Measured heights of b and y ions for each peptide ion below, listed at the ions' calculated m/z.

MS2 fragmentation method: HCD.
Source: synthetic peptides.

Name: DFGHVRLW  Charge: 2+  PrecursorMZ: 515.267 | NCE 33
205.097|13 "y1"
263.103|13 "b2"
318.181|5 "y2"
320.124|14 "b3"
355.708|65 "y5++"
356.680|19 "b6++"
384.219|69 "y6++"
413.222|5 "b7++"
457.183|14 "b4"
457.753|39 "y7++"
474.282|35 "y3"
556.251|3 "b5"
573.351|89 "y4"
710.410|31 "y5"
712.353|10 "b6"
767.431|100 "y6"
825.437|5 "b7"

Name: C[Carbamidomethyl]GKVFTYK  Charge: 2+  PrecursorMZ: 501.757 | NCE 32
147.113|100 "y1"
218.059|19 "b2"
310.176|60 "y2"
346.154|26 "b3"
347.173|5 "b6++"
393.231|8 "y6++"
411.224|34 "y3"
421.742|14 "y7++"
445.223|36 "b4"
558.292|47 "y4"
592.291|19 "b5"
657.361|54 "y5"
693.339|42 "b6"
785.456|23 "y6"
842.477|25 "y7"
856.402|19 "b7"

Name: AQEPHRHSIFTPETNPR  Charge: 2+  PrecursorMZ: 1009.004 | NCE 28
175.119|4 "y1"
272.172|20 "y2"
386.215|4 "y3"
487.262|35 "y4"
563.257|2 "b5"
713.358|10 "y6"
719.358|12 "b6"
727.879|4 "y12++"
814.405|4 "y7"
844.934|100 "y14++"
873.421|11 "b15++"
909.456|5 "y15++"
961.474|6 "y8"
1056.533|4 "b9"
1161.590|4 "y10"
1298.649|16 "y11"
1304.649|3 "b11"
1530.745|13 "b13"
1745.835|4 "b15"

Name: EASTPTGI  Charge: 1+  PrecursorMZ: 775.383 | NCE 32
132.102|1 "y1"
189.123|2 "y2"
201.087|5 "b2"
288.119|3 "b3"
290.171|15 "y3"
387.224|100 "y4"
389.167|1 "b4"
488.271|8 "y5"

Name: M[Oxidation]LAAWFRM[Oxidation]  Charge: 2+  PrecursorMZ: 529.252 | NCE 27
166.053|3 "y1"
261.127|50 "b2"
322.154|8 "y2"
328.155|1 "y4++"
332.164|40 "b3"
403.201|11 "b4"
446.729|2 "b7++"
469.223|23 "y3"
589.280|3 "b5"
655.302|37 "y4"
726.339|66 "y5"
797.376|100 "y6"
892.450|3 "b7"
910.460|10 "y7"

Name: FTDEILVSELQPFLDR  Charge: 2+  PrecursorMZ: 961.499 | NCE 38
175.119|64 "y1"
249.123|19 "b2"
290.146|10 "y2"
364.150|34 "b3"
403.230|8 "y3"
493.193|40 "b4"
550.298|2 "y4"
606.277|14 "b5"
647.351|68 "y5"
719.361|6 "b6"
775.410|18 "y6"
888.494|36 "y7"
1017.536|23 "y8"
1104.568|100 "y9"
1203.637|66 "y10"
1316.721|58 "y11"
1429.805|9 "y12"

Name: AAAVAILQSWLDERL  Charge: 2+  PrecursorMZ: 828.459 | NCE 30
132.102|2 "y1"
143.081|24 "b2"
214.119|100 "b3"
313.187|64 "b4"
384.224|52 "b5"
497.308|20 "b6"
645.357|36 "y5"
1159.611|73 "y9"
1272.695|59 "y10"
1343.732|68 "y11"
1442.800|6 "y12"
1513.837|2 "y13"

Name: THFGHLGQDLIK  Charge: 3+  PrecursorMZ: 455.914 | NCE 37
147.113|67 "y1"
239.114|100 "b2"
260.197|24 "y2"
290.635|10 "b5++"
347.177|2 "b6++"
373.281|13 "y3"
375.688|7 "b7++"
386.182|23 "b3"
439.717|10 "b8++"
443.204|13 "b4"
462.269|3 "y8++"
488.308|7 "y4"
490.780|2 "y9++"
497.230|49 "b9++"
564.314|3 "y10++"
580.263|29 "b5"
616.366|2 "y5"
673.388|36 "y6"
693.347|11 "b6"
750.368|5 "b7"
786.472|15 "y7"
878.427|2 "b8"
993.454|18 "b9"
1106.538|2 "b10"

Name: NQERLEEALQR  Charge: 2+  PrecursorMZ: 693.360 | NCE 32
175.119|100 "y1"
243.109|27 "b2"
303.178|12 "y2"
372.151|6 "b3"
416.262|10 "y3"
450.215|12 "b7++"
485.733|15 "b8++"
487.299|75 "y4"
507.788|60 "y8++"
528.253|19 "b4"
542.275|4 "b9++"
572.309|15 "y9++"
606.304|2 "b10++"
616.341|46 "y5"
636.339|15 "y10++"
641.337|12 "b5"
745.384|35 "y6"
770.379|33 "b6"
858.468|52 "y7"
899.422|60 "b7"
970.459|40 "b8"
1083.543|56 "b9"
1211.601|48 "b10"

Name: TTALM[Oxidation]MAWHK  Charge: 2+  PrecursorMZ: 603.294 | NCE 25
147.113|20 "y1"
203.103|31 "b2"
274.140|24 "b3"
284.172|20 "y2"
387.224|13 "b4"
410.186|4 "y6++"
466.728|21 "y7++"
470.251|33 "y3"
502.246|100 "y8++"
534.259|3 "b5"
541.288|17 "y4"
552.770|32 "y9++"
672.329|34 "y5"
736.337|3 "b7"
819.364|59 "y6"
922.416|8 "b8"
932.448|36 "y7"
1003.485|60 "y8"
1059.475|16 "b9"